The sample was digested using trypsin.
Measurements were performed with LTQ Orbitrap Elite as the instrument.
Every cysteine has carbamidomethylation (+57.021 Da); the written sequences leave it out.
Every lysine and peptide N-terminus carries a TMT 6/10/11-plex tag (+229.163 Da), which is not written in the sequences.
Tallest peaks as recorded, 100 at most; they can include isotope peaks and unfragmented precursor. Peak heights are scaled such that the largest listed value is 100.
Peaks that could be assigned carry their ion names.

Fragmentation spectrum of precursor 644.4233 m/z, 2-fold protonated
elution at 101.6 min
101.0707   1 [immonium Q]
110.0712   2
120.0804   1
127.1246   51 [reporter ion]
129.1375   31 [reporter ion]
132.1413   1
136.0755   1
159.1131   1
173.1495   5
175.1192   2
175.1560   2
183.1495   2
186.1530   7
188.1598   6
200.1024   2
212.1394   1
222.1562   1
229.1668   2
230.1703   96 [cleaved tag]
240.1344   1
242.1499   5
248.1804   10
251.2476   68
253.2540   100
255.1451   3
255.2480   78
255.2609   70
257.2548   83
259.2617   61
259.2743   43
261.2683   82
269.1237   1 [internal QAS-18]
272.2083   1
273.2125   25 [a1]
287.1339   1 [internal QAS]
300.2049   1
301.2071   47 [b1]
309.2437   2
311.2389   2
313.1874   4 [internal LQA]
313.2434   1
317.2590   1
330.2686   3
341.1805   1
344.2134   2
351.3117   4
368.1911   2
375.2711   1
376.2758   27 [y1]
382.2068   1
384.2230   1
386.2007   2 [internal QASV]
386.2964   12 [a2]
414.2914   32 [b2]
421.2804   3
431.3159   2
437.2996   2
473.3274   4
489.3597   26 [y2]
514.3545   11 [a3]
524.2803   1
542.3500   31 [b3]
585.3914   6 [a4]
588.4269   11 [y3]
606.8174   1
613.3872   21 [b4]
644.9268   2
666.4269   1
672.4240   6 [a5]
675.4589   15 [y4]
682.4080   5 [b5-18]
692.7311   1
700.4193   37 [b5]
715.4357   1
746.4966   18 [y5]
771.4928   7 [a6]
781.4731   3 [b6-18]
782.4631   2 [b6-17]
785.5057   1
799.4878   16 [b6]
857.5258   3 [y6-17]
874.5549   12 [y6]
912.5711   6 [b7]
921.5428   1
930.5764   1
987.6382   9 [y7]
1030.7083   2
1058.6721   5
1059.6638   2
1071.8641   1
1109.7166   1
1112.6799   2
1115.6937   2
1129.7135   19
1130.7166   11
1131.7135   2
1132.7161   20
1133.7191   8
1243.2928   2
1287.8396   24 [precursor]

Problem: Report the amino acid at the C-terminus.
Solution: Lysine (K).

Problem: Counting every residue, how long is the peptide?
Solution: Residue count: 8.

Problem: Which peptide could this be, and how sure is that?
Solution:
#1 ALQASVLK [99%]

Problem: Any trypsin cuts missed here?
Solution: None.